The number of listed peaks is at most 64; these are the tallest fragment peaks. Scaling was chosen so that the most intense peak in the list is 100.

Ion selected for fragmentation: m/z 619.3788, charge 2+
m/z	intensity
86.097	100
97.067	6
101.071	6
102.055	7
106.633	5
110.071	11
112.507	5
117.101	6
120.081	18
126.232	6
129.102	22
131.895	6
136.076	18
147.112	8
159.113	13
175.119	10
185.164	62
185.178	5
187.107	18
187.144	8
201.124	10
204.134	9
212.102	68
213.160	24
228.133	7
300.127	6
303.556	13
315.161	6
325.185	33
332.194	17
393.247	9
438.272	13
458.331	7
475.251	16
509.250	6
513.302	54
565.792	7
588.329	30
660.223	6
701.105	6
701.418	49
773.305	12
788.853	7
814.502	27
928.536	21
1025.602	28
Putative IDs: {"IVPNILLE[Methyl]QGK": "fairly confident"}
Molecular formula: C57H100N14O16 | Matched intensity: 74% | Cleavages seen: 9 of 10 | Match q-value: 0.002 | From protein: Citrate synthase, mitochondrial (CS, Q29RK1) | Location: 383-393 | Species: Bos taurus | Observed mass: 1236.743 Da
Annotated peaks:
86.10: imm. L/I
101.07: imm. Q
129.10: y1-H2O
147.11: y1
185.16: a2
187.11: y2-NH3
204.13: y2
212.10: internal-PN
213.16: b2
228.13: internal-NI
325.19: internal-PNI
332.19: y3
438.27: internal-PNIL
475.25: y4
513.30: y9 2+
588.33: y5
701.42: y6
814.50: y7
928.54: y8
1025.60: y9

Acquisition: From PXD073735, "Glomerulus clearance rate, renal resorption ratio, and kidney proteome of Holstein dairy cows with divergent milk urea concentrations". The sample was taken from Bos taurus. Conditions of this sample: strain: German Holstein; material: kidney cortex and medulla; medium: total mixed ration, 15% crude protein. Peptides were produced with trypsin as the protease. For these measurements the instrument was Q Exactive HF.